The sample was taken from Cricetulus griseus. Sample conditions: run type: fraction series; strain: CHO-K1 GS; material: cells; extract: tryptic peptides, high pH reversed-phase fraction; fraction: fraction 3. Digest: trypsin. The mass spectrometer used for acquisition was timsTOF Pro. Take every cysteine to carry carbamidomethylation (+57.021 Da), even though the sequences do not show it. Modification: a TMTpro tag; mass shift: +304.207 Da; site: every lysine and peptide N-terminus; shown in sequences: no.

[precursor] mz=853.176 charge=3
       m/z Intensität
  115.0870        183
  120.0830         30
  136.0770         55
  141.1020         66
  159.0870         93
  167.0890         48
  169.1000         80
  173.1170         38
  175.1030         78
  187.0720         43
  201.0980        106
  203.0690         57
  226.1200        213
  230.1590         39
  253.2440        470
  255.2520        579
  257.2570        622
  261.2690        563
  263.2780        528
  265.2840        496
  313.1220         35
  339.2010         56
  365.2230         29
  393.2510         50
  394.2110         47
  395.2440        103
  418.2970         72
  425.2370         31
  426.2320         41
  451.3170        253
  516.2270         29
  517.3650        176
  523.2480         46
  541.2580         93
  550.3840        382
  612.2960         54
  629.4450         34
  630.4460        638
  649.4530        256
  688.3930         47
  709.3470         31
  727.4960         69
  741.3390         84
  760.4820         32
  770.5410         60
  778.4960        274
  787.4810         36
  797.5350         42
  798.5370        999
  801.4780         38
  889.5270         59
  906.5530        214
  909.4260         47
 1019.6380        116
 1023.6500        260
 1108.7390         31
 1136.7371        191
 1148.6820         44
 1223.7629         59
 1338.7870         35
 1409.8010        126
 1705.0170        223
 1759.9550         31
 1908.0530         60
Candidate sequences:
* LVLPAPQISDAELQEVVK - 0.99
Mods: only the fixed ones | Monoisotopic mass: 2556.5024 Da | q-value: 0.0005 | Measured neutral mass: 2556.506 Da | Stretches of unproven order: P6-Q7
Annotation: 451.3170 [y1 +K]; 550.3840 [y2 +V]; 649.4530 [y3 +V]; 778.4960 [y4 +E]; 906.5530 [y5 +Q]; 1019.6380 [y6 +L]; 1148.6820 [y7 +E]; 1759.9550 [y13]; 418.2970 [b1 +L]; 517.3650 [b2 +V]; 630.4460 [b3 +L]; 727.4960 [b4 +P]; 798.5370 [b5 +A]; 1023.6500 [b7 +PQ]; 1136.7371 [b8 +I]; 1223.7629 [b9 +S]; 1338.7870 [b10 +D]; 760.4820 [y4-H2O]; 889.5270 [y5-NH3]; 770.5410 [a5]; 1108.7390 [a8]; 187.0720 [internal DA]; 339.2010 [internal PQI]; 426.2320 [internal PQIS]; 541.2580 [internal PQISD]; 612.2960 [internal PQISDA]